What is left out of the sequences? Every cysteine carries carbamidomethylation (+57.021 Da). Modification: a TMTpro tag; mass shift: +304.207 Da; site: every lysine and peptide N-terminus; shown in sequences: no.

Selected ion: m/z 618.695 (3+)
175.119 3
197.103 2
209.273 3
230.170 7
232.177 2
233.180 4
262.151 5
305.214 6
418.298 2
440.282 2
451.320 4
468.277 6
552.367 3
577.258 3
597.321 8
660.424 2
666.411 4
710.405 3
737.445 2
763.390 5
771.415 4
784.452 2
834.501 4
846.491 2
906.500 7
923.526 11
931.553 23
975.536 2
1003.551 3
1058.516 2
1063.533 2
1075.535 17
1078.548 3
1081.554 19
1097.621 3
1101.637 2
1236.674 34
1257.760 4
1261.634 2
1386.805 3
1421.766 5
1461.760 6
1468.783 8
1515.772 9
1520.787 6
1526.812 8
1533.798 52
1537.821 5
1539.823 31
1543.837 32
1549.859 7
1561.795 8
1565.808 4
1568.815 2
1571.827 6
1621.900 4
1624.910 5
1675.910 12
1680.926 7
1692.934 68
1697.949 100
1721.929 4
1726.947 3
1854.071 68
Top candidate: YELGRPPANTK
Chance of being right: 90%
Alternative assignments: nothing close
PTMs: only the fixed ones; Molecular formula: C71[13C]14H138N18[15N]4O23; Monoisotopic mass: 1853.0656 Da; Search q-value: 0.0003; From protein: 40S ribosomal protein S8 (RPS8, A0A9F2N187); Position in protein: 27-37; Species: Python bivittatus; Neutral mass: 1853.063 Da; Order taken from the database: G4-R5
Fragment assignments: prec at 1854.071, y6 at 931.553, b5 at 923.526, b2 at 597.321, b5-17 at 906.500, tag ion at 305.214, b1 at 468.277, y9 at 1257.760, y5 at 834.501, y3 at 666.411, y1 at 451.320, b6-17 at 1003.551, y10 at 1386.805, b3 at 710.405, y2 at 552.367, a1 at 440.282, y4 at 737.445

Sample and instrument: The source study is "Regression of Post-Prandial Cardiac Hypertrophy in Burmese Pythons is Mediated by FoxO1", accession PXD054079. The sample was sourced from Python bivittatus. Sample conditions: material: heart ventricle tissue; mixed: pooled feeding timepoints (TMT multiplex). Digested with trypsin. Mass spectrometer used: Q Exactive HF-X. Fragments with a clear isotope pattern were recalculated as singly charged ions.